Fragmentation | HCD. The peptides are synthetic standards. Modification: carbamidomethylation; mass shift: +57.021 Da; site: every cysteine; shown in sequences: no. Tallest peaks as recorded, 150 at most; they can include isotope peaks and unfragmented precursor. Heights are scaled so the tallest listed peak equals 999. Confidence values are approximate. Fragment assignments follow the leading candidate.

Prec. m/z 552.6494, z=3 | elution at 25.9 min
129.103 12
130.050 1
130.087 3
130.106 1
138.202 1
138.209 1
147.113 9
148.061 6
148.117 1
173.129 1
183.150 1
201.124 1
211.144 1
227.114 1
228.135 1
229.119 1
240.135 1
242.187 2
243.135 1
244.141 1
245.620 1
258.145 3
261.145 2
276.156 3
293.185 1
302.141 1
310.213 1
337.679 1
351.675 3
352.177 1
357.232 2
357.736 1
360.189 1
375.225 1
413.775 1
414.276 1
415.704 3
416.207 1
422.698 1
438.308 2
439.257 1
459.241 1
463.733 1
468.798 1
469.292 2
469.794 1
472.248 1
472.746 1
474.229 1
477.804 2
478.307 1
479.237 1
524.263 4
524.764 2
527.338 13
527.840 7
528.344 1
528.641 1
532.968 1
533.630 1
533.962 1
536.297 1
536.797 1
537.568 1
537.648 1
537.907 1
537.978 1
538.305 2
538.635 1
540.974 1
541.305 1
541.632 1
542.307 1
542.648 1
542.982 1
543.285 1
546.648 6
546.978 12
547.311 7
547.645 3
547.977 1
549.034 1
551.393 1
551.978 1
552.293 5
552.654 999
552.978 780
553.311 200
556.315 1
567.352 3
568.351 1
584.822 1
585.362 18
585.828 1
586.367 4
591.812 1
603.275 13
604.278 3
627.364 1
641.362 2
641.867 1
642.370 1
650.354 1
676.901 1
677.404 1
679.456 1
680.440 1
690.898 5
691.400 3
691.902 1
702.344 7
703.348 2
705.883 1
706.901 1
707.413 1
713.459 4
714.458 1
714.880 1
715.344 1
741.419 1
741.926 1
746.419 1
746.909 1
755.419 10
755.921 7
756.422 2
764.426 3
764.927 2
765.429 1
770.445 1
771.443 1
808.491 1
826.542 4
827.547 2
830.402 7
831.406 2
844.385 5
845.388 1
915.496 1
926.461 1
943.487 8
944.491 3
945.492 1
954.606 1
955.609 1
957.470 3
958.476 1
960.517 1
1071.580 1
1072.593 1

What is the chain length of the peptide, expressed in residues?
14 residues long.

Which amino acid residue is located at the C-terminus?
K (lysine).

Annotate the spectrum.
  147.113 y1
  276.156 y2
  375.225 y3
  585.362 y5
  293.185 y5++
  713.459 y6
  357.232 y6++
  826.542 y7
  413.775 y7++
  954.606 y8
  477.804 y8++
  527.338 y9++
  706.901 y12++
  244.141 b2
  474.229 b4
  603.275 b5
  302.141 b5++
  702.344 b6
  351.675 b6++
  830.402 b7
  415.704 b7++
  943.487 b8
  472.248 b8++
  1071.580 b9
  536.297 b9++
  584.822 b10++
  641.362 b11++
  690.898 b12++
  755.419 b13++
  129.103 y1-H2O
  130.087 y1-NH3
  258.145 y2-H2O
  567.352 y5-H2O
  468.798 y8-H2O++
  469.292 y8-NH3++
  227.114 b2-NH3
  926.461 b8-NH3
  463.733 b8-NH3++
  746.419 b13-H2O++
  746.909 b13-NH3++
  915.496 a8
  546.648 prec-H2O+++
  546.978 prec-NH3+++
  552.654 prec+++
  183.150 internal PL-CO
  201.124 internal EV-CO
  211.144 internal PL
  228.135 internal VQ
  229.119 internal EV
  242.187 internal LK
  310.213 internal PLV
  438.308 internal KPLV
  439.257 internal PLVE
  130.106 y1-H2O 13C
  148.117 y1 13C
  352.177 b6++ 13C
  357.736 y6++ 13C
  414.276 y7++ 13C
  416.207 b7++ 13C
  469.794 y8-NH3++ 13C
  472.746 b8++ 13C
  478.307 y8++ 13C
  527.840 y9++ 13C
  528.344 y9++ 13C2
  536.797 b9++ 13C
  547.311 prec-NH3+++ 13C
  547.645 prec-NH3+++ 13C2
  547.977 prec-NH3+++ 13C3
  568.351 y5-H2O 13C
  586.367 y5 13C
  604.278 b5 13C
  641.867 b11++ 13C
  642.370 b11++ 13C2
  691.400 b12++ 13C
  691.902 b12++ 13C2
  703.348 b6 13C
  714.458 y6 13C
  755.921 b13++ 13C
  756.422 b13++ 13C2
  827.547 y7 13C
  831.406 b7 13C
  944.491 b8 13C
  945.492 b8 13C2
  955.609 y8 13C

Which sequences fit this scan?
{"SRETEVQLKPLVEK": "99%"}

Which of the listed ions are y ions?
y1, y2, y3, y5, y6, y7, y8, y9 and y12.